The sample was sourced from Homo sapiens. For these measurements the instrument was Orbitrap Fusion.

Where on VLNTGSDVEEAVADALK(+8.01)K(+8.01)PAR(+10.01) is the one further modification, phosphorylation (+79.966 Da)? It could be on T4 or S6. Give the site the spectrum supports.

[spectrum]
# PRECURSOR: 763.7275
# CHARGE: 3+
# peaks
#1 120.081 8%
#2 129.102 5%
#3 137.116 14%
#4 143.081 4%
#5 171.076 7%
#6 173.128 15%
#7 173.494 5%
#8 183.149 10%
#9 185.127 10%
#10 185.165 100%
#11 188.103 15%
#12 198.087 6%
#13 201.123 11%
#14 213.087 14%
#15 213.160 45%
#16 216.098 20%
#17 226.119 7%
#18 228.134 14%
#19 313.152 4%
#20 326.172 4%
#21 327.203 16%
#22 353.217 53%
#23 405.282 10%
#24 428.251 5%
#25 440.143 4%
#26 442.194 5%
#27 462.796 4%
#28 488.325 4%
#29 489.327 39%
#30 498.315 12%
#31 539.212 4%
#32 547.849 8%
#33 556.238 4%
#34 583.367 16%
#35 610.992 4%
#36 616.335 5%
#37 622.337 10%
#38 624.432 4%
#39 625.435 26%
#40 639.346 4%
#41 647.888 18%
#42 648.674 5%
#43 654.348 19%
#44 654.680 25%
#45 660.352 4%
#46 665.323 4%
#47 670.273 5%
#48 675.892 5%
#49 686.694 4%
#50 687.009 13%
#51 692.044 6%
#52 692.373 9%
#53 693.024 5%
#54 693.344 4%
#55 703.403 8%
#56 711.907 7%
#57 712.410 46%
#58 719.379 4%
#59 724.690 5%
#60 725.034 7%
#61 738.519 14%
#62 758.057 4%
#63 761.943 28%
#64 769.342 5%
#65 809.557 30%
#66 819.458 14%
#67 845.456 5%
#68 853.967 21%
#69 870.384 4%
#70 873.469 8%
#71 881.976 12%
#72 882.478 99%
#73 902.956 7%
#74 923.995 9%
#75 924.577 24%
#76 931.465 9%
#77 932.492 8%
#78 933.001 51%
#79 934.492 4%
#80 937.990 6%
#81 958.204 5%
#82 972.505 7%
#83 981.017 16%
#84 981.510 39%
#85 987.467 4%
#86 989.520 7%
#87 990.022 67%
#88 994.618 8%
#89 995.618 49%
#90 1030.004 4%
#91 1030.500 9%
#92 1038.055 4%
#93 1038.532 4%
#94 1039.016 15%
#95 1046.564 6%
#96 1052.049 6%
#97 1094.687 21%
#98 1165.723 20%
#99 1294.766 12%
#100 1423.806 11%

Answer: S6 (VLNTGS(+79.97)DVEEAVADALK(+8.01)K(+8.01)PAR(+10.01)). With the modification on S6 there is a fit to b4 at 428.251, y16²⁺ at 902.956 and y17²⁺ at 931.465; with it on T4 there is not.

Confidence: high
Interpreted peaks: 185.127 (y1 +R(+10.01)) | 353.217 (y3 +PA) | 489.327 (y4 +K(+8.01)) | 625.435 (y5 +K(+8.01)) | 738.519 (y6 +L) | 809.557 (y7 +A) | 405.282 (y7²⁺) | 924.577 (y8 +D) | 462.796 (y8²⁺) | 995.618 (y9 +A) | 498.315 (y9²⁺) | 1094.687 (y10 +V) | 547.849 (y10²⁺) | 1165.723 (y11 +A) | 583.367 (y11²⁺) | 1294.766 (y12 +E) | 647.888 (y12²⁺) | 1423.806 (y13 +E) | 712.410 (y13²⁺) | 761.943 (y14²⁺ +V) | 819.458 (y15²⁺ +D) | 902.956 (y16²⁺ +S(+79.97)) | 931.465 (y17²⁺ +G) | 1039.016 (y19²⁺ +NT) | 213.160 (b2 +VL) | 327.203 (b3 +N) | 428.251 (b4 +T) | 703.403 (y13-H2O²⁺) | 853.967 (y16-H3PO4²⁺) | 882.478 (y17-H3PO4²⁺) | 933.001 (y18-H3PO4²⁺) | 990.022 (y19-H3PO4²⁺) | 1030.004 (y19-H2O²⁺) | 1030.500 (y19-NH3²⁺) | 1046.564 (y20-H3PO4²⁺) | 185.165 (a2) | 758.057 (parent-NH3³⁺) | 188.103 (int(NT-CO)) | 198.087 (int(NT-H2O)) | 216.098 (int(NT)) | 228.134 (int(LN))